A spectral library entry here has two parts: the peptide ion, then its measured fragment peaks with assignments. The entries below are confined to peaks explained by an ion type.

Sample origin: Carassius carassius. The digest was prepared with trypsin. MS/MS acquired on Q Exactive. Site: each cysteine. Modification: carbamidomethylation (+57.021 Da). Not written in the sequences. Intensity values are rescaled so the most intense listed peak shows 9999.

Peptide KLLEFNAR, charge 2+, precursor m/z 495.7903
175.119=958(y_1) 224.176=198(b_2-H2O) 242.186=351(b_2) 360.199=300(y_3) 507.268=1701(y_4)
618.304=231(y_5-H2O) 636.311=2446(y_5) 749.394=9999(y_6) 862.479=7236(y_7)
Confidence: 99%

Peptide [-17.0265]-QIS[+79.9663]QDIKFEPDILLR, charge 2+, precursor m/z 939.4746
175.119=1041(y_1) 422.202=1352(b_4-H3PO4) 514.371=3451(y_4) 537.230=7565(b_5-H3PO4) 726.451=7015(y_6)
855.496=4276(y_7) 925.488=1306(b_8-H3PO4) 1002.559=9999(y_8) 1054.524=2610(b_9-H3PO4) 1130.655=8462(y_9)
1243.745=4304(y_10) 1358.762=1117(y_11) 1877.940=6104(p)
Confidence: 99%